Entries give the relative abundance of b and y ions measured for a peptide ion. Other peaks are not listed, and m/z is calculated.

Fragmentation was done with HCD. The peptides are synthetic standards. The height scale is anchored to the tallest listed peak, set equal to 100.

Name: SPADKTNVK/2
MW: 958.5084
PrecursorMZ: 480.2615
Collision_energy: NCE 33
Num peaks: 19
147.113 27 y1
185.092 24 b2
246.181 5 y2
256.129 9 b3
295.187 1 y5^2+
352.701 2 y6^2+
360.224 7 y3
371.156 7 b4
388.219 10 y7^2+
436.745 100 y8^2+
461.272 16 y4
499.251 3 b5
589.367 18 y5
600.299 3 b6
704.394 37 y6
714.342 8 b7
775.431 61 y7
813.410 6 b8
872.484 5 y8

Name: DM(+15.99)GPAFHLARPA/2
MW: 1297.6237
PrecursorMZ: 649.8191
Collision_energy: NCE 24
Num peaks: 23
187.108 24 y2
263.070 18 b2
320.091 8 b3
343.209 20 y3
406.232 2 y7^2+
414.246 31 y4
488.181 9 b5
490.277 27 y9^2+
518.788 83 y10^2+
527.330 30 y5
556.769 58 b10^2+
592.306 100 y11^2+
605.295 9 b11^2+
635.249 13 b6
664.389 55 y6
772.308 16 b7
811.457 21 y7
882.494 4 y8
885.392 13 b8
956.429 11 b9
979.547 15 y9
1036.569 33 y10
1112.531 12 b10

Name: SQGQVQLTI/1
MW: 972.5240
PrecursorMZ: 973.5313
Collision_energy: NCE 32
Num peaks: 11
132.102 2 y1
216.098 100 b2
233.150 18 y2
273.119 37 b3
346.234 6 y3
401.178 91 b4
474.292 9 y4
500.246 66 b5
628.305 19 b6
741.389 13 b7
842.437 3 b8

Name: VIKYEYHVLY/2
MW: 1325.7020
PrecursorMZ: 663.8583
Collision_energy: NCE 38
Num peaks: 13
182.081 70 y1
213.160 50 b2
295.165 45 y2
467.245 68 b7^2+
504.318 17 b4
531.293 30 y4
614.324 8 y9^2+
633.361 18 b5
694.356 22 y5
796.424 53 b6
933.483 100 b7
986.462 17 y7
1114.557 28 y8

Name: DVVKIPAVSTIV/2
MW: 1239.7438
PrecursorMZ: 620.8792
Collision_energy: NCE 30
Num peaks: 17
118.086 5 y1
215.103 32 b2
231.170 36 y2
314.171 13 b3
326.705 2 b6^2+
332.218 2 y3
362.224 9 b7^2+
411.758 45 b8^2+
442.266 8 b4
455.274 6 b9^2+
555.350 51 b5
686.408 6 y7
723.440 100 b7
822.508 47 b8
909.540 12 b9
1010.588 48 b10
1026.656 3 y10

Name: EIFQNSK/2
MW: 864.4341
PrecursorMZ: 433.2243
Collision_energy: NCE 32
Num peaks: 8
147.113 18 y1
234.145 20 y2
243.134 6 b2
312.161 22 y5^2+
348.188 61 y3
476.246 37 y4
623.315 100 y5
736.399 2 y6

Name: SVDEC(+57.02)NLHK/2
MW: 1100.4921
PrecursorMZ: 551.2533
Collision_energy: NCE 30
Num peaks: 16
147.113 21 y1
187.108 27 b2
284.172 12 y2
302.135 8 b3
336.168 17 y5^2+
397.256 32 y3
400.690 3 y6^2+
431.177 1 b4
458.203 28 y7^2+
507.737 6 y8^2+
511.299 17 y4
591.208 22 b5
671.329 100 y5
800.372 46 y6
915.399 100 y7
955.394 3 b8

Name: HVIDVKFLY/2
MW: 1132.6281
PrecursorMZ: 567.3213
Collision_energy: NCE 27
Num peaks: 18
182.081 20 y1
237.135 100 b2
295.165 27 y2
346.708 5 b6^2+
350.219 12 b3
420.242 42 b7^2+
442.234 6 y3
465.246 29 b4
476.784 92 b8^2+
564.314 39 b5
570.329 11 y4
669.397 18 y5
692.409 31 b6
784.424 11 y6
839.477 19 b7
897.508 73 y7
952.561 7 b8
996.576 16 y8

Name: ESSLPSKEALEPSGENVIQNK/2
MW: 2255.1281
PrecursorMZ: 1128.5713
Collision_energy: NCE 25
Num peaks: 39
147.113 1 y1
261.156 15 y2
304.114 6 b3
389.214 15 y3
417.198 4 b4
502.298 15 y4
601.283 1 b6
601.367 4 y5
715.410 8 y6
729.378 3 b7
828.434 2 y15^2+
858.420 12 b8
877.926 3 b17^2+
901.474 4 y8
920.476 65 y17^2+
929.457 9 b9
934.468 2 b18^2+
977.018 6 y18^2+
988.506 3 y9
998.497 3 b19^2+
1020.534 6 y19^2+
1042.542 22 b10
1055.519 5 b20^2+
1064.050 6 y20^2+
1085.559 100 y10
1171.584 61 b11
1214.601 22 y11
1268.637 2 b12
1327.685 11 y12
1355.669 2 b13
1398.722 12 y13
1527.765 11 y14
1541.733 4 b15
1655.860 2 y15
1742.892 2 y16
1754.844 5 b17
1839.945 7 y17
1867.928 7 b18
1995.987 2 b19

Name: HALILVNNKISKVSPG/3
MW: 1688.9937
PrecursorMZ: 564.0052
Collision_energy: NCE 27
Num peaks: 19
173.092 100 y2
209.103 57 b2
260.124 36 y3
322.187 14 b3
435.271 29 b4
522.296 14 y10^2+
548.355 36 b5
558.848 14 b10^2+
574.320 29 y6
628.372 14 y12^2+
647.424 29 b6
666.411 7 b12^2+
684.914 14 y13^2+
687.404 36 y7
715.946 21 b13^2+
741.456 36 y14^2+
759.462 43 b14^2+
761.467 14 b7
776.975 21 y15^2+